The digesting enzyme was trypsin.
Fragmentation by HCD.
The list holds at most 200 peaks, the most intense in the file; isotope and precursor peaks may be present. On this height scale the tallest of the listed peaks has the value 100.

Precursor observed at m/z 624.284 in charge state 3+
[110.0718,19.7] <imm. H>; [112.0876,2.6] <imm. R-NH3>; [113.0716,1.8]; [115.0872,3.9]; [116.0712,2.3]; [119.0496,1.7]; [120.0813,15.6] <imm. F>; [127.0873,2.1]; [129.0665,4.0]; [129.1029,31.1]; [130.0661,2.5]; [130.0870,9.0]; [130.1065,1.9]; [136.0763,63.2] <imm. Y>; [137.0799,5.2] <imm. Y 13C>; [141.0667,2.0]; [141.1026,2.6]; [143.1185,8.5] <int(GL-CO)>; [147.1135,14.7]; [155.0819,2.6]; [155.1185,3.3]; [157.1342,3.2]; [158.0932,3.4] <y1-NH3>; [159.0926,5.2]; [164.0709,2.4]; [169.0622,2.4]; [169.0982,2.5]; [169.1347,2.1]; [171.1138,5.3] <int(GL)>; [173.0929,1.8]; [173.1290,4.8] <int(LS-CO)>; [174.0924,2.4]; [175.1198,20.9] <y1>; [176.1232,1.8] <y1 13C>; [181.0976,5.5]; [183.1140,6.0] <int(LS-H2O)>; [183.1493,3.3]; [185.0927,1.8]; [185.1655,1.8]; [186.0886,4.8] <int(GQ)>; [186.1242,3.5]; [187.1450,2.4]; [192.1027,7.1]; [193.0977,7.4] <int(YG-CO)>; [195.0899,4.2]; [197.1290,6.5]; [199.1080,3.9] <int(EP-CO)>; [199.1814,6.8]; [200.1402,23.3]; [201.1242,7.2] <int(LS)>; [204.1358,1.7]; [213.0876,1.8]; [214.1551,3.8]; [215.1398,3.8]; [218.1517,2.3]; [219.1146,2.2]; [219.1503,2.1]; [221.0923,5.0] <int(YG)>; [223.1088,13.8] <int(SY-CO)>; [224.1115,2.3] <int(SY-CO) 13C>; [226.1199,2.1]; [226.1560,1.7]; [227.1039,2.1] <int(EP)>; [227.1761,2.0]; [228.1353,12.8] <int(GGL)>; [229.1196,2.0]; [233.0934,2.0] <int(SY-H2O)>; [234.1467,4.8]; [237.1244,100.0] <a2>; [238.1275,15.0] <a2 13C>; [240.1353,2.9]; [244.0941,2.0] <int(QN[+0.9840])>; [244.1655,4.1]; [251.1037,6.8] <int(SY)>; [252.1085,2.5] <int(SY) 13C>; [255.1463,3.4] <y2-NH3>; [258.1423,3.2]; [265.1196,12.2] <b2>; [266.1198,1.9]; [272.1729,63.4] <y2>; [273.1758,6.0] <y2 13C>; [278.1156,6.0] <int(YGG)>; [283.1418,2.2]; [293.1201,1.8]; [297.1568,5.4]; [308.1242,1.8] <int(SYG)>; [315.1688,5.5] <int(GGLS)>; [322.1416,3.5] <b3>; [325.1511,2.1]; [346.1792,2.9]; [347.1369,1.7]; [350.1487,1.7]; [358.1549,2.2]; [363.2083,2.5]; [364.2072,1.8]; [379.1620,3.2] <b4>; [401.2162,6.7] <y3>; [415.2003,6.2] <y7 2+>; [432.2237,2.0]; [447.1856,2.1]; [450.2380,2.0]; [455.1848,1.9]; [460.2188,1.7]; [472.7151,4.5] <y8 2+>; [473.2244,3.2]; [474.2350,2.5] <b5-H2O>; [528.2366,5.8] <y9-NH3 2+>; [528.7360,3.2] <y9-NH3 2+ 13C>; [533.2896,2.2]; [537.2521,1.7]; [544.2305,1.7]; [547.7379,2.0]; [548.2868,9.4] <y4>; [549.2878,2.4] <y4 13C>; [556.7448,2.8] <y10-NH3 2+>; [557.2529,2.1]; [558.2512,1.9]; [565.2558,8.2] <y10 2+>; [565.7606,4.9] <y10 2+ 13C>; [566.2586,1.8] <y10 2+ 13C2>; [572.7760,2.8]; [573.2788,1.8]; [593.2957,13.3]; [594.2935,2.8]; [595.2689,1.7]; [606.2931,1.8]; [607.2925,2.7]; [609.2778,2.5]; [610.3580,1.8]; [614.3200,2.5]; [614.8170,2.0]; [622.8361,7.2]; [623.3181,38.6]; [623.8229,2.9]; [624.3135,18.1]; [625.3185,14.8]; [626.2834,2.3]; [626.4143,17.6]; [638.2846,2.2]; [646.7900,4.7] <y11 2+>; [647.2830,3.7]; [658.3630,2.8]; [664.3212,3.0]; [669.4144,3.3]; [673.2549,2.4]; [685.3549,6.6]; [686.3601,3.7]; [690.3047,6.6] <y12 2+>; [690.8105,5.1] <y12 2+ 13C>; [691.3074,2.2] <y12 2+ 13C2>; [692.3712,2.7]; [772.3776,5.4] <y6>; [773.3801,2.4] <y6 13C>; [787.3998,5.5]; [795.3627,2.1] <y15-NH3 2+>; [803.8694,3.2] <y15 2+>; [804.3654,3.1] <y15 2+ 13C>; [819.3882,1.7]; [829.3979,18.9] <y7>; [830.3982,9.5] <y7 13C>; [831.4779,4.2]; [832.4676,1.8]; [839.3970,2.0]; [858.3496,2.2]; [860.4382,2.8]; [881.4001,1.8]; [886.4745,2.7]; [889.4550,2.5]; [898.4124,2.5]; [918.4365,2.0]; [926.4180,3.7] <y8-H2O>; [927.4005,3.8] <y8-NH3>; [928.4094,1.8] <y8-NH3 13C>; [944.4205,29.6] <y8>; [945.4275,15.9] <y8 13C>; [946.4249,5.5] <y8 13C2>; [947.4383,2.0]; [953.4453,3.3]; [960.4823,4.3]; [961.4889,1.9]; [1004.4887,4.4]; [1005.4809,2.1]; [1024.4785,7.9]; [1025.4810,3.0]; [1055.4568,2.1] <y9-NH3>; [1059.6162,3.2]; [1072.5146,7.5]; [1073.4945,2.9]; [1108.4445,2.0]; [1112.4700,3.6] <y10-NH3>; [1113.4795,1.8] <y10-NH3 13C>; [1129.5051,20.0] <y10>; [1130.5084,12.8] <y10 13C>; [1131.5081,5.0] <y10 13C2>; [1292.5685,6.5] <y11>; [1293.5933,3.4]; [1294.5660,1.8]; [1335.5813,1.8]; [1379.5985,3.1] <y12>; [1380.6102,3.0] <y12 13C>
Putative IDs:
1. TYGGLSYGQN[+0.9840]GSHFEPR (99%)
Mods: deamidation on N10
Chemical formula: C82H115N23O28
Explained intensity: 57%
Bonds covered: 13 of 16
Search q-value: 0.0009
Residues the ladder does not order: T1-Y2, G8-Q9, S12-H13